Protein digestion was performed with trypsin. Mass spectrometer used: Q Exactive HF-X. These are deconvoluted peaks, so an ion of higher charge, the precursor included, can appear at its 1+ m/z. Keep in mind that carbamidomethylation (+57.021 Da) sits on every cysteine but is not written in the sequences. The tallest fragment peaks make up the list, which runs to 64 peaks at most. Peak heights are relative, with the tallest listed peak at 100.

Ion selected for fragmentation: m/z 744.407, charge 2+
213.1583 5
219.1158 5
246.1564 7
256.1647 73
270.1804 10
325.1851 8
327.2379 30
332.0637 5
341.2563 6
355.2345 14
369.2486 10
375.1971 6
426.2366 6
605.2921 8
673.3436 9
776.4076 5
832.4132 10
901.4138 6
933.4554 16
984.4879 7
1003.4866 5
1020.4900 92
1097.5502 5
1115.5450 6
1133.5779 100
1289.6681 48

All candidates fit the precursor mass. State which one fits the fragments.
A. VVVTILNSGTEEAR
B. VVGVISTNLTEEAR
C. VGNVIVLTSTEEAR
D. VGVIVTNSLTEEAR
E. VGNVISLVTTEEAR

Result: B, VVGVISTNLTEEAR. Matched fragment ions of the b and y series: 4 for A, 10 for B, 3 for C, 6 for D and 3 for E.

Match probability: 0.99
Peaks accounted for:
213.1583 int(VI)
246.1564 y2
256.1647 b3
270.1804 int(GVI)
327.2379 a4
355.2345 b4
369.2486 int(VGVI)
375.1971 y3
605.2921 y5
832.4132 y7
933.4554 y8
1020.4900 y9
1133.5779 y10
1289.6681 y12